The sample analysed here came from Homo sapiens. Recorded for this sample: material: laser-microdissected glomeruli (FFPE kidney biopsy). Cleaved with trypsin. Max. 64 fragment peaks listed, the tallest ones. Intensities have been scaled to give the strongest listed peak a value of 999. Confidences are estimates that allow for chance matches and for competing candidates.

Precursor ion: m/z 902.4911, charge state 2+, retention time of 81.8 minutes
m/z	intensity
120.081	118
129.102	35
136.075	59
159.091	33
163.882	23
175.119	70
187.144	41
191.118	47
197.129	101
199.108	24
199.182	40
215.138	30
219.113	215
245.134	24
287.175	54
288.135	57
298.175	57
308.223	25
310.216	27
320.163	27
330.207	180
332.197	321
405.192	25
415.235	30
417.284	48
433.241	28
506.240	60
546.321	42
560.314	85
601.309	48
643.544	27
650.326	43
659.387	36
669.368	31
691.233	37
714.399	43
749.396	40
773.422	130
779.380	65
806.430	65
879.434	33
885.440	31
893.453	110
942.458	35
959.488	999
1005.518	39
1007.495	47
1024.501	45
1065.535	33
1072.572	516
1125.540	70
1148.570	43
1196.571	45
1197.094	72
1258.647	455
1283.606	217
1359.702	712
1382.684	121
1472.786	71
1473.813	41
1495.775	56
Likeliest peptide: FALITWIGENVSGLQR [99%]
Modified residues: none
Elemental formula: C83H130N22O23
Theoretical neutral mass: 1802.9679 Da
Error: -0.2 ppm
Intensity explained: 64%
Cleavages seen: 10 of 15
Source protein: Coactosin-like protein (COTL1, Q14019)
Position in protein: 76-91
Precursor neutral mass: 1802.968 Da
Order taken from the database: F1-A2, G8-E9, S12-Q15
Annotation: 120.08: immonium F, 159.09: immonium W, 175.12: y1, 191.12: a2, 219.11: b2, 288.14: internal-TW, 332.20: b3, 546.32: b5, 560.31: y5, 659.39: y6, 714.40: b6-H2O, 773.42: y7, 885.44: y8-NH3, 942.46: y9-NH3, 959.49: y9, 1072.57: y10, 1258.65: y11, 1359.70: y12, 1472.79: y13
Another precursor seems to contribute: LTTPTYGDLNHLVSATMSGVTTC(+57.02)LR (3+, m/z 903.45): 215.14: b2, 650.33: y5, 749.40: y6, 893.45: y8, 1125.54: y10, 1196.57: y11, 1283.61: y12